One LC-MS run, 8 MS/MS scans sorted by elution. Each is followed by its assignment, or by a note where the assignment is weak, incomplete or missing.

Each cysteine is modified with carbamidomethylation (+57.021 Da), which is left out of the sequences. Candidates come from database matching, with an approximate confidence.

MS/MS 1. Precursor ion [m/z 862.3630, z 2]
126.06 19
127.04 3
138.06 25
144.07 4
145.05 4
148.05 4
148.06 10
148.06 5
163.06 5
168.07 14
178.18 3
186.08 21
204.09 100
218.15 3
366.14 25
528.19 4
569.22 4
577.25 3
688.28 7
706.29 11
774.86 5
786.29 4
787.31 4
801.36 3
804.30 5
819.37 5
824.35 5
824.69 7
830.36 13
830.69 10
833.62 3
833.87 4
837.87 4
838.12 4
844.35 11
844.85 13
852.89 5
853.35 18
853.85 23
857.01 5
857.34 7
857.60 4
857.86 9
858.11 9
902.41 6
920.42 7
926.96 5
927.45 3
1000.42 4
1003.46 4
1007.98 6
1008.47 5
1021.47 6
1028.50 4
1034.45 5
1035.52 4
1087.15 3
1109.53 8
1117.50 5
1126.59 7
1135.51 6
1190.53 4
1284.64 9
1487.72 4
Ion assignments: 218.15 y2, 577.25 y5, 706.29 y6, 819.37 y7, 920.42 y8, 1021.47 y9, 1135.51 y10, 804.30 b8, 688.28 y6-H2O, 801.36 y7-H2O, 902.41 y8-H2O, 1003.46 y9-H2O, 1117.50 y10-H2O, 786.29 b8-H2O, 1000.42 b10-H2O, 853.35 parent-H2O^2, 853.85 parent-NH3^2
ID: ESSD(-h2o)STNTTIEDEDAK [outside chance]; else ES(-h2o)SDSTNTTIEDEDAK [outside chance]; else ESSDST(-h2o)NTTIEDEDAK [outside chance]; else ESS(-h2o)DSTNTTIEDEDAK [outside chance]

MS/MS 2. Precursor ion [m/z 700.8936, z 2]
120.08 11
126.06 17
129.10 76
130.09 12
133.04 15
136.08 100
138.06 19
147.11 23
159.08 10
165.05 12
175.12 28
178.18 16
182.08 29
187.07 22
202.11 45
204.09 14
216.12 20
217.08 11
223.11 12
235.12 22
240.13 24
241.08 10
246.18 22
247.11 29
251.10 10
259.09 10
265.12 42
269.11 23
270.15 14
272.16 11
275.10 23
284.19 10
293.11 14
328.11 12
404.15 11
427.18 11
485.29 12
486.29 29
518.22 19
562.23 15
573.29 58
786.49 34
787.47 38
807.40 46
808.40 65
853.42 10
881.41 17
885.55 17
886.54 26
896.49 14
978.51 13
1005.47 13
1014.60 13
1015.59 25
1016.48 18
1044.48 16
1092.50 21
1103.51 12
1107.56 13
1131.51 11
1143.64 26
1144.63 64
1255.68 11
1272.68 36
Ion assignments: 175.12 y1, 787.47 y7, 886.54 y8, 1015.59 y9, 1144.63 y10, 1272.68 y11, 240.13 b2-NH3
ID: KQEEVSAIVIQ(deam)R [uncertain]; else KQEEVSALVIQ(deam)R [uncertain]

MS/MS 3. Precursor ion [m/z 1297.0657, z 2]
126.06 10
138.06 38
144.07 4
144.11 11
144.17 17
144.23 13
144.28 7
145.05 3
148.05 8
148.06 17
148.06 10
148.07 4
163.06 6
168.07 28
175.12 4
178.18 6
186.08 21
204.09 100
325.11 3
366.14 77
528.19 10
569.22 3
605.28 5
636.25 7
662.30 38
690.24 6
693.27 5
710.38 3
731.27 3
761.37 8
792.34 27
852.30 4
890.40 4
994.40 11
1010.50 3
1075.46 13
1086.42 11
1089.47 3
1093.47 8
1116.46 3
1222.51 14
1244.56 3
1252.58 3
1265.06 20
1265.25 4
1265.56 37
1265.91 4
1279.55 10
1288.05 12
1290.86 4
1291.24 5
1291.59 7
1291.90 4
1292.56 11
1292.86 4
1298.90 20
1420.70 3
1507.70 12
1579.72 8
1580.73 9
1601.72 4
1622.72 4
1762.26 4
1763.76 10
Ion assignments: 175.12 y1, 710.38 y6, 1010.50 y8, 1507.70 y13, 1622.72 y14, 1116.46 y20^2, 1086.42 b10, 1265.06 parent-CH4SO^2, 1288.05 parent-H2O^2, 1265.56 parent-CH4SO^2 iso1
ID: YVVSM(ox)GSCAN(deam)GGGYYHYSYSVVR [favoured]

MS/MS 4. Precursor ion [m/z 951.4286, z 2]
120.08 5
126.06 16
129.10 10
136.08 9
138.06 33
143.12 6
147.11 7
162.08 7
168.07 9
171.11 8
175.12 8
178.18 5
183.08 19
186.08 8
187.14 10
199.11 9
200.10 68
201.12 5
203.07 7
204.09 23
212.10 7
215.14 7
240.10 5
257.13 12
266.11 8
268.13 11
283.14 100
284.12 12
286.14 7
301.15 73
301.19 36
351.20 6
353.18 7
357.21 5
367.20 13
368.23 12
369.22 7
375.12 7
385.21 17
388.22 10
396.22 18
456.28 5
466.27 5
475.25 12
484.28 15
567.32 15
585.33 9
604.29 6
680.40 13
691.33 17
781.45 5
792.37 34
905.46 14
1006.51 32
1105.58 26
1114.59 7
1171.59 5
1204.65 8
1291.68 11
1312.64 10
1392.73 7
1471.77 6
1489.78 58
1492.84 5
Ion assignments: 147.11 y1, 1312.64 y11, 203.07 b2, 375.12 b4, 129.10 y1-H2O, 201.12 y2-NH3, 120.08 immonium F, 136.08 immonium Y
ID: SDGDSQPFSLQETYEAK [uncertain]

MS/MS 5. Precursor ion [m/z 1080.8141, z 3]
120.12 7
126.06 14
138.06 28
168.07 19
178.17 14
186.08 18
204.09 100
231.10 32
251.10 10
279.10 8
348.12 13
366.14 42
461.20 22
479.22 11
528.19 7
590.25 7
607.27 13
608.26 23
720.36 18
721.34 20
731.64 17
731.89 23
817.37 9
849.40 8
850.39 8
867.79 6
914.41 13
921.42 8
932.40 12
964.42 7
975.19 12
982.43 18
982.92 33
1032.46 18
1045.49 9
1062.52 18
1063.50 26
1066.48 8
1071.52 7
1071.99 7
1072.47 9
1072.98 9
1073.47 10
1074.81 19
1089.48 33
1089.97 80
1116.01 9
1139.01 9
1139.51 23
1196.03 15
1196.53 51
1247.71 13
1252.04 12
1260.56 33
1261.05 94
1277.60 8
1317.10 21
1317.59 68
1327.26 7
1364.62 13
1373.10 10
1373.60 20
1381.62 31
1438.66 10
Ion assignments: no ion series assigned
ID: unidentified

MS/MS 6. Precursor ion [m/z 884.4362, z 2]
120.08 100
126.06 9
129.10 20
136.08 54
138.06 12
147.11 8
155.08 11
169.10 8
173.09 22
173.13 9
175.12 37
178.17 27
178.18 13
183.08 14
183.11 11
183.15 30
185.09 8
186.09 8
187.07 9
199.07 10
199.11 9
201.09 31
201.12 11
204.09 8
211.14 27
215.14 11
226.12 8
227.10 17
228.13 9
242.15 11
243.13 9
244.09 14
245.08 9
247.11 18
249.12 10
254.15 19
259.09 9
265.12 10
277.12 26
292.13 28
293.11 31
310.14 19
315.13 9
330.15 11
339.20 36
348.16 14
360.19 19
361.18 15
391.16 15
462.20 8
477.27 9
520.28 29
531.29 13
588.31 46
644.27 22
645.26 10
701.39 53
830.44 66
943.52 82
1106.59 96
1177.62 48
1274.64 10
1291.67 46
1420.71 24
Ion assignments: 175.12 y1, 361.18 y3, 531.29 y5, 588.31 y6, 701.39 y7, 830.44 y8, 943.52 y9, 1106.59 y10, 1177.62 y11, 1291.67 y12, 1420.71 y13, 201.09 b2, 348.16 b3, 1274.64 y12-NH3, 183.08 b2-H2O, 330.15 b3-H2O, 644.27 b6-H2O, 645.26 b6-NH3, 173.09 a2, 186.09 int(NA), 187.07 int(GE), 215.14 int(LE-CO), 228.13 int(LGG), 243.13 int(LE), 244.09 int(Q(deam)N), 249.12 int(FQ(deam)-CO), 277.12 int(FQ(deam)), 315.13 int(Q(deam)NA), 391.16 int(FQ(deam)N), 462.20 int(AFQ(deam)N), 120.08 immonium F, 136.08 immonium Y
ID: EAFQ(deam)NAYLELGGLGER [secure]

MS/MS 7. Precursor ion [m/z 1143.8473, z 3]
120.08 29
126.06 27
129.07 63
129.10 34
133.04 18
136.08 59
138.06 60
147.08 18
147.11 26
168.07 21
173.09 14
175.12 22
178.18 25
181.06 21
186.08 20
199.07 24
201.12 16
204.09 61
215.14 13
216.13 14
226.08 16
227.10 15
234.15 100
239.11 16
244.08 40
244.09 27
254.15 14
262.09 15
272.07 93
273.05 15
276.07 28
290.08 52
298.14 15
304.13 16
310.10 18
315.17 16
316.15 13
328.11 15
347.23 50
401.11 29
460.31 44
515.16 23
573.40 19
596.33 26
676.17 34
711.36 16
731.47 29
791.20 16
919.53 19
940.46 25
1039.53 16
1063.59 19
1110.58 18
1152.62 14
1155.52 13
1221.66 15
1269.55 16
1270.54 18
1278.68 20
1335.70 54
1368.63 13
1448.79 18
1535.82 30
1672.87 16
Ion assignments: 147.11 y1, 234.15 y2, 347.23 y3, 460.31 y4, 573.40 y5, 731.47 y7, 919.53 y9, 1063.59 y11, 1221.66 y13, 1278.68 y14, 1335.70 y15, 1448.79 y16, 1535.82 y17, 1672.87 y18, 1110.58 y23^2, 290.08 b2, 129.10 y1-H2O, 216.13 y2-H2O, 272.07 b2-H2O, 401.11 b3-H2O, 515.16 b4-H2O, 676.17 b5-NH3, 791.20 b6-NH3, 262.09 a2, 201.12 int(SL), 215.14 int(LT), 226.08 int(EN-H2O), 239.11 int(TH), 244.09 int(EN), 276.07 int(CD), 315.17 int(SLGG), 120.08 immonium F, 133.04 immonium C(cam)
ID: ECENCDCLQGFQ(deam)LTHSLGGGTGSGMGTLLISK selected as M+1 [outside chance]; else ECENCDCLQ(deam)GFQ(deam)LTHSLGGGTGSGMGTLLISK [outside chance]; else ECEN(deam)CDCLQGFQ(deam)LTHSLGGGTGSGMGTLLISK [outside chance]; else ECENCDCLQ(deam)GFQLTHSLGGGTGSGMGTLLISK selected as M+1 [outside chance]

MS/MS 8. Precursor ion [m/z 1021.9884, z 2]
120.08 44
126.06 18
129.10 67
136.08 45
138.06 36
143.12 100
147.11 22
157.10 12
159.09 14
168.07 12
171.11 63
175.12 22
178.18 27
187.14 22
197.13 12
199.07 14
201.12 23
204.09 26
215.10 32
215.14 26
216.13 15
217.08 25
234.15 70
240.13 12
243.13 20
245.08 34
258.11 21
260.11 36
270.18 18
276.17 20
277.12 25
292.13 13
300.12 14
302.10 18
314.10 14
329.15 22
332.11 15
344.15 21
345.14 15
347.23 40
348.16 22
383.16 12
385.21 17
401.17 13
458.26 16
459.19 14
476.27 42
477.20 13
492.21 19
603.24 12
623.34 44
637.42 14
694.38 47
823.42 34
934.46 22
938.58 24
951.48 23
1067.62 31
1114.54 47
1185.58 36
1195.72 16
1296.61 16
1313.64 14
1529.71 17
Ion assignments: 147.11 y1, 234.15 y2, 347.23 y3, 476.27 y4, 623.34 y5, 694.38 y6, 823.42 y7, 951.48 y8, 1114.54 y9, 1185.58 y10, 1313.64 y11, 1529.71 y13, 171.11 b2, 270.18 b3, 385.21 b4, 129.10 y1-H2O, 216.13 y2-H2O, 458.26 y4-H2O, 934.46 y8-NH3, 1296.61 y11-NH3, 143.12 a2, 199.07 int(Q(deam)S-H2O), 201.12 int(IS), 215.10 int(VD), 215.14 int(EI-CO), 217.08 int(Q(deam)S), 243.13 int(EI), 245.08 int(DQ(deam)), 258.11 int(Q(deam)Q), 277.12 int(FE), 292.13 int(YQ), 314.10 int(DQ(deam)S-H2O), 329.15 int(Q(deam)QA), 332.11 int(DQ(deam)S), 344.15 int(VDQ(deam)), 345.14 int(SQ(deam)Q), 348.16 int(EAF), 477.20 int(EAFE), 492.21 int(Q(deam)QAY), 120.08 immonium F, 136.08 immonium Y
ID: GIVDQ(deam)SQ(deam)QAYQEAFEISK [favoured]; else GIVDQSQ(deam)QAYQEAFEISK selected as M+1 [outside chance]

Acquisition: The study develops StrucGP, an algorithm for interpreting site-specific N-glycan structures on intact glycopeptides from tandem mass spectra. Intact glycopeptides from mouse brain, Drosophila cells and a mixture of four standard glycoproteins were analysed, using different combinations of desalting and enrichment columns and exoglycosidase digestions (sialidase, fucosidase, hexosaminidase, galactosidase) to validate the structure assignments. The sample: organism: Mus musculus; material: brain; treatment: sialidase. The protein sample was treated with trypsin for digestion. The mass spectrometer used was Orbitrap Fusion Lumos, with HCD as the fragmentation method.